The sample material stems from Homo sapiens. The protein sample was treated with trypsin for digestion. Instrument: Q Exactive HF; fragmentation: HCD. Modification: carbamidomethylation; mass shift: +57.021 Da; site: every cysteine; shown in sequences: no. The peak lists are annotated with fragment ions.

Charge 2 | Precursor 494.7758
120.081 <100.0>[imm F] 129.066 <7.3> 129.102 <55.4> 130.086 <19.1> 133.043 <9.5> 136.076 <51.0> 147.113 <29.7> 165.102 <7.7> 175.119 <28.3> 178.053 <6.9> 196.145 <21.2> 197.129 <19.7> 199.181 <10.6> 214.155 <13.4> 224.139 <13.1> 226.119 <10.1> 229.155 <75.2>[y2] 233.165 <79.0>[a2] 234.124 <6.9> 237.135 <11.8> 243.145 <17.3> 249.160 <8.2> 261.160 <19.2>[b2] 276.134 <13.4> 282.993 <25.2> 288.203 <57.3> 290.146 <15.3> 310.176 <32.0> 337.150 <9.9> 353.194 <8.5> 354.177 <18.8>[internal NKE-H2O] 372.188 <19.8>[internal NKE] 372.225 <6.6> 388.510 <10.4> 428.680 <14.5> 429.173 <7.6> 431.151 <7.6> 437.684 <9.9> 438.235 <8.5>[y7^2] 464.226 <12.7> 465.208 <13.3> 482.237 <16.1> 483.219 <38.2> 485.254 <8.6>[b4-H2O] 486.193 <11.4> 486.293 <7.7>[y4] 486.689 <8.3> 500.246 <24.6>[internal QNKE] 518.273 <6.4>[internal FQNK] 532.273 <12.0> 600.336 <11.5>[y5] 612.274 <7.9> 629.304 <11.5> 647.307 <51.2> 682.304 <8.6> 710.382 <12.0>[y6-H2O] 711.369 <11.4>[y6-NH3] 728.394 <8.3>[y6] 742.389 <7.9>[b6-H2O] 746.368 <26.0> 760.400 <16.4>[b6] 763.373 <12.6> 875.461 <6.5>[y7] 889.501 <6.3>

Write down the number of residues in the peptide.
Peptide length = 8 residues.

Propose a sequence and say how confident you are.
IFQNKEPL, probability 99%

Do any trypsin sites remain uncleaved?
Count: 1. Location: after K5.

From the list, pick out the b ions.
b2 and b6.